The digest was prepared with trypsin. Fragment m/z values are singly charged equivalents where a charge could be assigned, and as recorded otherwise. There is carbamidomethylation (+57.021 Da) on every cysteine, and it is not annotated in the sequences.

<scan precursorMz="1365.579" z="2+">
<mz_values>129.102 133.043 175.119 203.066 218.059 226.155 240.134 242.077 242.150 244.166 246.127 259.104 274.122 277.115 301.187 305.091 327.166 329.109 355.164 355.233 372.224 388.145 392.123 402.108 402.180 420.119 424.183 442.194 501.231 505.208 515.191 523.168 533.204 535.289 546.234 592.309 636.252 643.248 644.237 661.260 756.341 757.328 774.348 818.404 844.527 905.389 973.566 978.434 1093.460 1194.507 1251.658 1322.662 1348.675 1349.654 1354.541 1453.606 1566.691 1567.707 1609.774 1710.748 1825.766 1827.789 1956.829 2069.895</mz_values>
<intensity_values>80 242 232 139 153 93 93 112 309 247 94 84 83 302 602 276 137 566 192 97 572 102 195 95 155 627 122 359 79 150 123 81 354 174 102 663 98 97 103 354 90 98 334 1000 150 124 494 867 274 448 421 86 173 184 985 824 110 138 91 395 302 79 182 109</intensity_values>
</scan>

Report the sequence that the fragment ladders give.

The precursor ion (m/z 1365.579, charge 2+) has a neutral mass of 2729.143 Da.

Starting from water plus a proton (19.018), the y series reads from the C-terminus:
y2 244.166: +225.148 = tentatively K + P, order unknown
y3 301.187: +57.021 = G
y4 372.224: +71.037 = A
y5 535.289: +163.065 = Y
y6 592.309: +57.020 = G
y8 818.404: +226.095 = tentatively E + P, order unknown
y9 978.434: +160.030 = C(+57.02)
y10 1093.460: +115.026 = D
y11 1194.507: +101.047 = T
y12 1354.541: +160.034 = C(+57.02)
y13 1453.606: +99.065 = V
y14 1566.691: +113.085 = L/I
y16 1710.748: +144.057 = tentatively G + S, order unknown
y17 1825.766: +115.018 = D
y19 2069.895: +244.129 = tentatively F + P, or L/I + M, order unknown
Interval from the last y ion to the full peptide (MH+): 660.26 = an unassigned stretch

b-ion series, N-terminus onward, starting at 1.007 (a proton):
b2 203.066: +202.059 = tentatively A + M, or D + S, order unknown
b4 420.119: +217.053 = tentatively C(+57.02) + G, order unknown
b5 533.204: +113.085 = L/I
b6 661.260: +128.056 = Q
b7 774.348: +113.088 = L/I
b8 905.389: +131.041 = M

Putting the steps together: {202.059}{217.053}LQLMD{144.057}LVCTDC{226.095}GYAG{225.148}. This is not a full sequence. L = Leu or Ile.

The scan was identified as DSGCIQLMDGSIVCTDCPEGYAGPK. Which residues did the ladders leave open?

DS weighs 202.059, for the gap of 202.059.
GC(cam) weighs 217.052, for the gap of 217.053.
GS weighs 144.053, for the gap of 144.057.
PE weighs 226.095, for the gap of 226.095.
PK weighs 225.148, for the gap of 225.148.
Total: 2729.144 Da calculated, 2729.143 Da from the precursor.

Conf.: 99%
Fragment matches: 129.102 y1-H2O; 133.043 imm(C(cam)); 203.066 b2; 218.059 int(GC); 226.155 y2-H2O; 242.077 b3-H2O; 242.150 int(IQ); 244.166 y2; 246.127 int(CI-CO); 274.122 int(CI); 301.187 y3; 305.091 int(SGC); 355.233 int(IQL); 372.224 y4; 392.123 a4; 402.108 b4-H2O; 402.180 int(CIQ); 420.119 b4; 505.208 a5; 515.191 b5-H2O; 533.204 b5; 535.289 y5; 592.309 y6; 643.248 b6-H2O; 644.237 b6-NH3; 661.260 b6; 756.341 b7-H2O; 774.348 b7; 818.404 y8; 905.389 b8; 978.434 y9; 1093.460 y10; 1194.507 y11; 1354.541 y12; 1453.606 y13; 1566.691 y14; 1567.707 y14 isotope; 1710.748 y16; 1825.766 y17; 1956.829 y18; 2069.895 y19